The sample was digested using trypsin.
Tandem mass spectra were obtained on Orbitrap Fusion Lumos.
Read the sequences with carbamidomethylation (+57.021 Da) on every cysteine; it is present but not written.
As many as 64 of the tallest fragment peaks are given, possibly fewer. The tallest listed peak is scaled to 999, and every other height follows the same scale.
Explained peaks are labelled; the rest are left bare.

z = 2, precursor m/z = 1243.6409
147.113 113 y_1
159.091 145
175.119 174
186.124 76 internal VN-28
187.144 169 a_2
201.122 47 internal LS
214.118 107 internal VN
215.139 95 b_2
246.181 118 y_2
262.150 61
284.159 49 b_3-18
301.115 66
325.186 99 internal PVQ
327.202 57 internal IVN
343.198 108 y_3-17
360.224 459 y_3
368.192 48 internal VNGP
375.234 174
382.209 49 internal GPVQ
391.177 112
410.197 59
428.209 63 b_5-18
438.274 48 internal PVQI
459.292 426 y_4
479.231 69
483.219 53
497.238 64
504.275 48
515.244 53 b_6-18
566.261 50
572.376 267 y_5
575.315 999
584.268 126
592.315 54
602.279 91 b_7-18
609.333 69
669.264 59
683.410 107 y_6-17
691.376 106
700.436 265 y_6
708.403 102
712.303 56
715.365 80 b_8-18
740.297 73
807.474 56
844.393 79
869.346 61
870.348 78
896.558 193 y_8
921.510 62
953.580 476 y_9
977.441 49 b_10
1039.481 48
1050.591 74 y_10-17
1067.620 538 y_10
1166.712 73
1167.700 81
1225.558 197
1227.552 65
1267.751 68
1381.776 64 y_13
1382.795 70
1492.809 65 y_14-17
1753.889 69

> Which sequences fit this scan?
TLSGSSSLEDQNTVNGPVQIVNVK [0.99]

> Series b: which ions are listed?
b2 and b10.